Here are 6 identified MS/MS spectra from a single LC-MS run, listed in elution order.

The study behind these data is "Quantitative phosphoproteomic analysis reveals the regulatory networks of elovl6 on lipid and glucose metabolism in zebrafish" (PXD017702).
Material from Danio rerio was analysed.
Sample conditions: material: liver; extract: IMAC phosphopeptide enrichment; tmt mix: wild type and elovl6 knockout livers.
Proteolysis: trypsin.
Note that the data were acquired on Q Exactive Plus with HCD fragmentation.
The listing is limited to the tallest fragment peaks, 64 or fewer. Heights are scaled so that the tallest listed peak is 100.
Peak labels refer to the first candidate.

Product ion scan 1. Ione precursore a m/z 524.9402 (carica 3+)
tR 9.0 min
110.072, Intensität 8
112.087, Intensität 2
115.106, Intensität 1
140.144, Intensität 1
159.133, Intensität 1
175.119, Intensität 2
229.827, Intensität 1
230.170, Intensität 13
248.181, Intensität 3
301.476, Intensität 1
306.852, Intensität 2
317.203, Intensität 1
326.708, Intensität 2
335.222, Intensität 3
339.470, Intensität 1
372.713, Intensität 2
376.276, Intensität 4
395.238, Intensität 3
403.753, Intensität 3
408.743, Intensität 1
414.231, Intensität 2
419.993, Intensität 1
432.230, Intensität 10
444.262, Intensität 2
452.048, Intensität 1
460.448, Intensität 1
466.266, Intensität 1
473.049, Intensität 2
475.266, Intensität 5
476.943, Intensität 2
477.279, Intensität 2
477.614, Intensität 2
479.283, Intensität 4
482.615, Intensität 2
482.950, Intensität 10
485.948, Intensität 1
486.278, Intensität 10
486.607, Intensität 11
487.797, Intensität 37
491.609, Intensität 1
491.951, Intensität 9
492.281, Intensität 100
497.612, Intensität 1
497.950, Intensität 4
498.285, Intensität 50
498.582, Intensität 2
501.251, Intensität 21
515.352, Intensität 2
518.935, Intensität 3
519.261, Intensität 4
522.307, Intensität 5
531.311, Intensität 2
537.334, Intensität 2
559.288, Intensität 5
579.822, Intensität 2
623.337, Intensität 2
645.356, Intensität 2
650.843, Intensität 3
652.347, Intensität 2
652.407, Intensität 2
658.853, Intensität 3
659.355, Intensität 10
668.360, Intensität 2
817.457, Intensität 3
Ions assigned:
- 376.276: y(1) +K(+229.16)
- 335.222: y(3)++ +HR
- 403.753: y(4)++ +H
- 487.797: y(6)++ +PA
- 317.203: b(1) +(+229.16)-S
- 432.230: b(2) +D
- 515.352: y(2)-NH3
- 652.407: y(3)-NH3
- 326.708: y(3)-NH3++
- 395.238: y(4)-NH3++
- 479.283: y(6)-NH3++
- 522.307: y(7)-H3PO4++
- 579.822: y(8)-H3PO4++
- 501.251: b(3)-H3PO4
- 492.281: precursor-H3PO4+++
- 518.935: precursor-H2O+++
- 519.261: precursor-NH3+++
- 110.072: H immonium
- 112.087: R-NH3 immonium
- 230.170: cleaved tag
Candidate: (+229.16)-SDS(+79.97)PAHHRK(+229.16)
Probability correct: 0.99
Matched intensity: 56%
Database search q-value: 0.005
Measured neutral mass: 1571.799 Da

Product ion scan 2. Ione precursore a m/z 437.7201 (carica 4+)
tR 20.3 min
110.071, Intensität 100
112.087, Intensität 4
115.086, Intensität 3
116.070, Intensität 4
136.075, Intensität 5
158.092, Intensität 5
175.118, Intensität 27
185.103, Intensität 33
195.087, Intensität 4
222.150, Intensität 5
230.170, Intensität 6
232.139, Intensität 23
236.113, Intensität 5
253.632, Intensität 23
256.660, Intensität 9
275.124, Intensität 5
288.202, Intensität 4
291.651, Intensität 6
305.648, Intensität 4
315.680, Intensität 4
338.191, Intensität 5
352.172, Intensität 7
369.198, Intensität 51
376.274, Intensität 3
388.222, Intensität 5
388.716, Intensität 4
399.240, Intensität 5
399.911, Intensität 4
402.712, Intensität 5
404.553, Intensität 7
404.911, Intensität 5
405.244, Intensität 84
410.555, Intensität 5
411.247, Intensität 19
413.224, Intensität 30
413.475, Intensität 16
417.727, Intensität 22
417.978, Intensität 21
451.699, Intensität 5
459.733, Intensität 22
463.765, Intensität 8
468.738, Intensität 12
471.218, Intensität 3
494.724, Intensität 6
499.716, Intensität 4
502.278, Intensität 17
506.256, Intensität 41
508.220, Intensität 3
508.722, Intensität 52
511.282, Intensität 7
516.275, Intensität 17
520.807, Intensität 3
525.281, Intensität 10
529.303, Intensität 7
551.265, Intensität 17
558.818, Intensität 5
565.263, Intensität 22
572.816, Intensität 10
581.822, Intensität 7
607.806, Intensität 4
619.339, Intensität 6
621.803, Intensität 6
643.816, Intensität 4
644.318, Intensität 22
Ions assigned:
- 175.118: y(1) +R
- 232.139: y(2) +G
- 369.198: y(3) +H
- 185.103: y(3)++
- 506.256: y(4) +H
- 253.632: y(4)++
- 619.339: y(5) +L
- 222.150: b(2)++ +(+229.16)-GR
- 305.648: b(3)++ +S(+79.97)
- 451.699: b(5)++ +YE
- 508.722: b(6)++ +N
- 565.263: b(7)++ +L
- 621.803: b(8)++ +L
- 158.092: y(1)-NH3
- 352.172: y(3)-NH3
- 256.660: b(3)-H3PO4++
- 338.191: b(4)-H3PO4++
- 402.712: b(5)-H3PO4++
- 459.733: b(6)-H3PO4++
- 499.716: b(6)-H2O++
- 516.275: b(7)-H3PO4++
- 572.816: b(8)-H3PO4++
- 413.224: precursor-H3PO4++++
- 195.087: internal HG
- 275.124: internal HH
- 110.071: H immonium
- 112.087: R-NH3 immonium
- 136.075: Y immonium
- 230.170: cleaved tag
- 413.475: precursor-H3PO4++++ isotope
Candidate: (+229.16)-GRS(+79.97)YENLLHHGR
Probability correct: 0.99
Matched intensity: 62%
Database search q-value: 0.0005
Measured neutral mass: 1746.851 Da

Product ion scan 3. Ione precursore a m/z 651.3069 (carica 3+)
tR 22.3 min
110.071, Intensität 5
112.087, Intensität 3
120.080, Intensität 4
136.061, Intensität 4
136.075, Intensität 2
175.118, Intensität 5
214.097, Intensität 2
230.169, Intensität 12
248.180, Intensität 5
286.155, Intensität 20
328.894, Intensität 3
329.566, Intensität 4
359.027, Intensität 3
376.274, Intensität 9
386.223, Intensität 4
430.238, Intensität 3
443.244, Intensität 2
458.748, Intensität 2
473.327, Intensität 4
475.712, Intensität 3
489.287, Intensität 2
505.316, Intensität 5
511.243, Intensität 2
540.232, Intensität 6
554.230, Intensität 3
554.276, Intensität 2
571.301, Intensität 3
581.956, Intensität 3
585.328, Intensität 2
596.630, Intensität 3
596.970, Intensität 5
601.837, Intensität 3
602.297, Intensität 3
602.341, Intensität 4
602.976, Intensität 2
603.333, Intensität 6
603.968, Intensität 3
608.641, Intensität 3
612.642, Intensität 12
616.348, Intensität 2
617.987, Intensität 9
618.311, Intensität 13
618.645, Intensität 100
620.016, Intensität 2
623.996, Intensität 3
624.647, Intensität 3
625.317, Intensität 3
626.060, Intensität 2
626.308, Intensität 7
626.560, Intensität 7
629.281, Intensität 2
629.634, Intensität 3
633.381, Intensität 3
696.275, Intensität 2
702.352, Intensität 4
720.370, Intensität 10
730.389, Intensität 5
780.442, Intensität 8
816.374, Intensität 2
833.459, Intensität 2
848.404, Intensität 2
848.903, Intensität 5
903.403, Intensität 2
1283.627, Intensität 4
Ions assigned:
- 175.118: y(1) +R
- 489.287: b(3) +(+229.16)-TAS
- 720.370: b(6) +GSS
- 833.459: b(7) +I
- 1283.627: b(11)
- 571.301: y(5)-H3PO4
- 286.155: y(5)-H3PO4++
- 511.243: y(9)-H3PO4++
- 618.645: precursor-H3PO4+++
- 112.087: R-NH3 immonium
- 120.080: F immonium
- 230.169: cleaved tag
Candidate: (+229.16)-TASGSSITSFDGNRS(+79.97)R
Probability correct: 0.90
Matched intensity: 44%
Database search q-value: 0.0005
Measured neutral mass: 1950.899 Da

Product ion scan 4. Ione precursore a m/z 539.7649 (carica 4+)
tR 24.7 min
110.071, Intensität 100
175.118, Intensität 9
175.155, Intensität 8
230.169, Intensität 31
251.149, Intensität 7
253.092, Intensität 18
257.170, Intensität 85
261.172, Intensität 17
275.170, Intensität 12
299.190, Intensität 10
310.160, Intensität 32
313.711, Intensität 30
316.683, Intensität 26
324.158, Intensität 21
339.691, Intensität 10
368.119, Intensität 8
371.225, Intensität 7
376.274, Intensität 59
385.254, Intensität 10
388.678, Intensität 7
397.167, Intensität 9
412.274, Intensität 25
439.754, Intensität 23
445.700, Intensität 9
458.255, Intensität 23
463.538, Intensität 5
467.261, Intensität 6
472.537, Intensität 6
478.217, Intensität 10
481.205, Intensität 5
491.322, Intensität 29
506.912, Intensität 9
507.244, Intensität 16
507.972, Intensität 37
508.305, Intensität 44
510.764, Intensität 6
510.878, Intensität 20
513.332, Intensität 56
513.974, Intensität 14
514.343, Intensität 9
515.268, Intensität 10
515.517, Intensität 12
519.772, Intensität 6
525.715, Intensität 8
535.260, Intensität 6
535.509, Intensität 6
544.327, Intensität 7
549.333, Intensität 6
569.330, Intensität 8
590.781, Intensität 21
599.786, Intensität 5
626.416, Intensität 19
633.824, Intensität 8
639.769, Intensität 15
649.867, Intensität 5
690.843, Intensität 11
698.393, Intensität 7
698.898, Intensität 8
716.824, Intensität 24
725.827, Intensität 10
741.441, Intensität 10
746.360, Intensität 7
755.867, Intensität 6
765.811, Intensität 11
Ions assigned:
- 376.274: y(1) +K(+229.16)
- 513.332: y(2) +H
- 257.170: y(2)++
- 626.416: y(3) +I
- 313.711: y(3)++
- 741.441: y(4) +D
- 371.225: y(4)++
- 439.754: y(5)++ +H
- 633.824: y(8)++ +C(+57.02)LD
- 690.843: y(9)++ +N
- 397.167: b(1) +(+229.16)-S(+79.97)
- 324.158: b(3)++ +IH
- 388.678: b(4)++ +E
- 445.700: b(5)++ +N
- 525.715: b(6)++ +C(+57.02)
- 639.769: b(8)++ +LD
- 472.537: b(9)+++ +H
- 765.811: b(10)++ +D
- 510.878: b(10)+++
- 746.360: y(10)-H2O++
- 412.274: b(2)-H3PO4
- 549.333: b(3)-H3PO4
- 275.170: b(3)-H3PO4++
- 339.691: b(4)-H3PO4++
- 590.781: b(8)-H3PO4++
- 716.824: b(10)-H3PO4++
- 515.268: precursor-H3PO4++++
- 535.260: precursor-H2O++++
- 535.509: precursor-NH3++++
- 251.149: internal IH
- 253.092: internal DH
- 368.119: internal DHD
- 481.205: internal LDHD
- 110.071: H immonium
- 230.169: cleaved tag
- 515.517: precursor-H3PO4++++ isotope
Candidate: (+229.16)-S(+79.97)IHENC(+57.02)LDHDIHK(+229.16)
Probability correct: 0.99
Matched intensity: 65%
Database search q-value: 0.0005
Measured neutral mass: 2155.030 Da

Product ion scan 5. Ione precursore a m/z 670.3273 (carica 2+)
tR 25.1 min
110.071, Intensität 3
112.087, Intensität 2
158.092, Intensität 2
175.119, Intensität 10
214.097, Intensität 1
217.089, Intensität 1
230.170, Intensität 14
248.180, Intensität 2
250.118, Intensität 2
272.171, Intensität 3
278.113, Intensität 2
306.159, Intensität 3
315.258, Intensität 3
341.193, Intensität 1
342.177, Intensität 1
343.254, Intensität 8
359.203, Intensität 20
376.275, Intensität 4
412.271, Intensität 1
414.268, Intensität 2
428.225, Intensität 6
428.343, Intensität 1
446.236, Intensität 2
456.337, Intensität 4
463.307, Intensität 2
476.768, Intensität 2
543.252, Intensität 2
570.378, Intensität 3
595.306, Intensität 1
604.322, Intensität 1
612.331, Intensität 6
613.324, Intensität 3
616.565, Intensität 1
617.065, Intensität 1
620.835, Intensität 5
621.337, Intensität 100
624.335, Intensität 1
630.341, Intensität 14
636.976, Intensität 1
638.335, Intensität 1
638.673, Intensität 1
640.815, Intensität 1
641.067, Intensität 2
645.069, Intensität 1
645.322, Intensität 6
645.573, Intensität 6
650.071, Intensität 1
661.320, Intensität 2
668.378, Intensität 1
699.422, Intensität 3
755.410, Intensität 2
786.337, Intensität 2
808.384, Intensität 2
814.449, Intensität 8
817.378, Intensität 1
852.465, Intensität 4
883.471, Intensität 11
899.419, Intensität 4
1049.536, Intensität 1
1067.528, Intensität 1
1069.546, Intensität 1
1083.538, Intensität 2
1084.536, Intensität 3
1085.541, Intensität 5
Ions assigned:
- 175.119: y(1) +R
- 359.203: y(3) +PS
- 343.254: b(1) +(+229.16)-L
- 456.337: b(2) +I
- 570.378: b(3) +N
- 699.422: b(4) +E
- 814.449: b(5) +D
- 158.092: y(1)-NH3
- 341.193: y(3)-H2O
- 342.177: y(3)-NH3
- 428.225: y(4)-H3PO4
- 543.252: y(5)-H3PO4
- 786.337: y(7)-H3PO4
- 899.419: y(8)-H3PO4
- 883.471: b(6)-H3PO4
- 315.258: a(1)
- 428.343: a(2)
- 621.337: precursor-H3PO4++
- 661.320: precursor-H2O++
- 112.087: R-NH3 immonium
- 230.170: cleaved tag
Candidate: (+229.16)-LINEDS(+79.97)PSR
Probability correct: 0.99
Matched intensity: 65%
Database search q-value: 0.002
Measured neutral mass: 1338.640 Da

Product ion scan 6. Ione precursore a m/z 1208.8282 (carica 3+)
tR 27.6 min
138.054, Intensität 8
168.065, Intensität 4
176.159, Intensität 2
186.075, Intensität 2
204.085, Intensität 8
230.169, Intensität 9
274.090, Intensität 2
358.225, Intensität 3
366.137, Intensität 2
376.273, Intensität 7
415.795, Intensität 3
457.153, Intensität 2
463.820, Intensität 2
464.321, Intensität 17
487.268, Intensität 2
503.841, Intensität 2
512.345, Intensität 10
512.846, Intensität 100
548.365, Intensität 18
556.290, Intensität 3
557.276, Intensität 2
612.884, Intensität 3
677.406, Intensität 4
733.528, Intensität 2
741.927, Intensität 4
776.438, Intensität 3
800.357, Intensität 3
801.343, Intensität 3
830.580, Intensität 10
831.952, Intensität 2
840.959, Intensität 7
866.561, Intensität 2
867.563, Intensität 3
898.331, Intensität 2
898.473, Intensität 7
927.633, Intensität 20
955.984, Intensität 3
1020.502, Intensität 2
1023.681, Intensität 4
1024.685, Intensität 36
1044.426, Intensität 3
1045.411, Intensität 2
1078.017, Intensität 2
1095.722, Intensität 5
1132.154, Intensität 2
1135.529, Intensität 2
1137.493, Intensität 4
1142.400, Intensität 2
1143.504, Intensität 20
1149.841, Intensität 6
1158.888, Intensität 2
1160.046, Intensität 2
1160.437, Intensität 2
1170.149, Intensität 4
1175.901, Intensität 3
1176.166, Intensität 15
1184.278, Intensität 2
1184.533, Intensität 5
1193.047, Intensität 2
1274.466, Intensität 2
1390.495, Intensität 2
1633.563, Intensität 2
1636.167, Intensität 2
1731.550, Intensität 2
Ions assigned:
- 376.273: y(1) +K(+229.16)
- 733.528: y(2) +K(+229.16)
- 830.580: y(3) +P
- 415.795: y(3)++
- 927.633: y(4) +P
- 464.321: y(4)++
- 1024.685: y(5) +P
- 512.846: y(5)++
- 1095.722: y(6) +A
- 548.365: y(6)++
- 612.884: y(7)++ +E
- 677.406: y(8)++ +E
- 741.927: y(9)++ +E
- 358.225: b(1) +(+229.16)-Q
- 487.268: b(2) +E
- 898.331: b(5) +S(+79.97)ED
- 1142.400: b(7) +ED
- 1731.550: b(12)
- 776.438: y(10)-H3PO4++
- 840.959: y(11)-H3PO4++
- 898.473: y(12)-H3PO4++
- 955.984: y(13)-H3PO4++
- 1020.502: y(14)-H3PO4++
- 1078.017: y(15)-H3PO4++
- 1135.529: y(16)-H3PO4++
- 1193.047: y(17)-H3PO4++
- 556.290: b(3)-H3PO4
- 800.357: b(5)-H3PO4
- 1044.426: b(7)-H3PO4
- 1274.466: b(9)-H3PO4
- 1633.563: b(12)-H3PO4
- 1176.166: precursor-H3PO4+++
- 230.169: cleaved tag
Candidate: (+229.16)-QES(+79.97)EDEDDDDEDDES(+79.97)EEEAPPPK(+229.16)K(+229.16)
Probability correct: 0.99
Matched intensity: 72%
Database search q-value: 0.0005
Measured neutral mass: 3623.463 Da